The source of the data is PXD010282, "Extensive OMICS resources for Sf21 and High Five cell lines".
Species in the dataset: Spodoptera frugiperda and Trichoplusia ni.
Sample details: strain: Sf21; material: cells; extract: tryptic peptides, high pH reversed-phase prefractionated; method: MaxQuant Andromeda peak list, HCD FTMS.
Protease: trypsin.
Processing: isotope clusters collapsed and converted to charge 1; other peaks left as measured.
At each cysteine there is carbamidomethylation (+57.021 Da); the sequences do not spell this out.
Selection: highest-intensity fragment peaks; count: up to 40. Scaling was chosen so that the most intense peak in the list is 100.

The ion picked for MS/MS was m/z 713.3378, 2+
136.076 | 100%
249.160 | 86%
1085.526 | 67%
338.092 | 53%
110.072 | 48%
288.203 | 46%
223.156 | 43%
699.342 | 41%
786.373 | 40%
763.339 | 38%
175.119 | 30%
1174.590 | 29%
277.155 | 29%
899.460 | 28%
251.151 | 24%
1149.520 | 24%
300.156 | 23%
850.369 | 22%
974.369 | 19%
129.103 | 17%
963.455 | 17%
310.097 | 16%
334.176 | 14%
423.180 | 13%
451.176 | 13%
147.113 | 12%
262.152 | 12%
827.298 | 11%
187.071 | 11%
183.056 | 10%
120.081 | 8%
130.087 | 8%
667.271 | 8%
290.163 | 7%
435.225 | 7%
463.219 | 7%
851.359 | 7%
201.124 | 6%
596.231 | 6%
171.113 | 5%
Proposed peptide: YLGELSPM[Oxidation]QESR
Posterior probability: 0.99
Modified residues: oxidation on M8
Formula: C60H96N16O22S
Precursor error: +0.3 ppm
Explained intensity: 58%
Bond coverage: 7 of 11
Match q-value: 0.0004
Observed mass: 1424.661 Da
Fragment matches:
136.076 | 100% = Imm-Y
249.160 | 86% = a2
1085.526 | 67% = y10-CH4SO
338.092 | 53% = ?
110.072 | 48% = ?
288.203 | 46% = ?
223.156 | 43% = ?
699.342 | 41% = y6-CH4SO
786.373 | 40% = y7-CH4SO
763.339 | 38% = y6
175.119 | 30% = y1
1174.590 | 29% = ?
277.155 | 29% = b2
899.460 | 28% = y8-CH4SO
251.151 | 24% = ?
1149.520 | 24% = y10
300.156 | 23% = LGE internal
850.369 | 22% = y7
974.369 | 19% = ?
129.103 | 17% = ?
963.455 | 17% = y8
310.097 | 16% = ?
334.176 | 14% = b3
423.180 | 13% = ?
451.176 | 13% = ?
147.113 | 12% = ?
262.152 | 12% = y2
827.298 | 11% = ?
187.071 | 11% = ?
183.056 | 10% = ?
120.081 | 8% = ?
130.087 | 8% = ?
667.271 | 8% = ?
290.163 | 7% = ?
435.225 | 7% = a4
463.219 | 7% = b4
851.359 | 7% = ?
201.124 | 6% = ?
596.231 | 6% = ?
171.113 | 5% = ?